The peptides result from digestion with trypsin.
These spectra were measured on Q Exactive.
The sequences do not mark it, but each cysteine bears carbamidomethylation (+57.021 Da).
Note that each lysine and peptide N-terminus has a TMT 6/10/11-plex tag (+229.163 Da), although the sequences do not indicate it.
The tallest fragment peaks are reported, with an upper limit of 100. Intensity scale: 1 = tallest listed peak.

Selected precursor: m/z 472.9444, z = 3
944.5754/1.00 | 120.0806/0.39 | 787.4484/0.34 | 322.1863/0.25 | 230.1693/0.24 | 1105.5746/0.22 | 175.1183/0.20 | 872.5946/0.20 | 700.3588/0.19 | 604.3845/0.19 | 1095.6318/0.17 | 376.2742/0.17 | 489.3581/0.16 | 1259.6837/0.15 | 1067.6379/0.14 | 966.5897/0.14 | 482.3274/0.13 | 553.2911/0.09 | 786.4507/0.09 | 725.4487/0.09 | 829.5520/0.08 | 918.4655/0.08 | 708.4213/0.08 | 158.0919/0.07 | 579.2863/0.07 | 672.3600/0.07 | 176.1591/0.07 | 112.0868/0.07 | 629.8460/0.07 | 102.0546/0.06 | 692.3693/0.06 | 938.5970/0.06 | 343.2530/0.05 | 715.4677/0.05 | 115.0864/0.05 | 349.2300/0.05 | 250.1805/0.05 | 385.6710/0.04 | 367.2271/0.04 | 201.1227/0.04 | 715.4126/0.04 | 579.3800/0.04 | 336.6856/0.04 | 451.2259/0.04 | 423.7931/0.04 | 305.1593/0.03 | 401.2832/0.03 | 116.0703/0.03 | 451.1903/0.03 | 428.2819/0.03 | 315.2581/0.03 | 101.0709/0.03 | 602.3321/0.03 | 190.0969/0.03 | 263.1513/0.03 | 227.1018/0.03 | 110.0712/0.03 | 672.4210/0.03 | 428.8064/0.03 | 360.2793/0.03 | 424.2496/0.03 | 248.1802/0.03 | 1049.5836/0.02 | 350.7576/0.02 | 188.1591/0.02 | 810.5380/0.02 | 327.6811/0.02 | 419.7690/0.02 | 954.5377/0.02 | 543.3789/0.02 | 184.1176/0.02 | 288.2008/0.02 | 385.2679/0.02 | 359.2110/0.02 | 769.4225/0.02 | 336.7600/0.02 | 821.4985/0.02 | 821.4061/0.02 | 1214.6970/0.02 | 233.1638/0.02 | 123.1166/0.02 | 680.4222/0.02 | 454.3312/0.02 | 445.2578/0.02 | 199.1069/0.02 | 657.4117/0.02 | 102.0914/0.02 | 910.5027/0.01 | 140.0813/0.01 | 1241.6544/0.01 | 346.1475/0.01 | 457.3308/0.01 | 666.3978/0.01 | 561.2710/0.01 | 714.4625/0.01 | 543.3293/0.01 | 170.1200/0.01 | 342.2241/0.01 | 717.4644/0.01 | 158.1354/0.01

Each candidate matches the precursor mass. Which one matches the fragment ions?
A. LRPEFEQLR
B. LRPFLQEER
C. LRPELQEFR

Option C. How many b and y ions match? 8 for A, 6 for B and 13 for C.

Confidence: 99%
What each peak is:
mz,ion
175.1183,y1
322.1863,y2
451.2259,y3
579.2863,y4
692.3693,y5
821.4061,y6
918.4655,y7
343.2530,b1
250.1805,b2++
725.4487,b4
419.7690,b5++
966.5897,b6
1095.6318,b7
158.0919,y1-NH3
305.1593,y2-NH3
561.2710,y4-H2O
482.3274,b2-NH3
579.3800,b3-NH3
708.4213,b4-NH3
821.4985,b5-NH3
315.2581,a1
938.5970,a6
1067.6379,a7
101.0709,imm(Q)
102.0546,imm(E)
112.0868,imm(R-NH3)
120.0806,imm(F)
230.1693,whole tag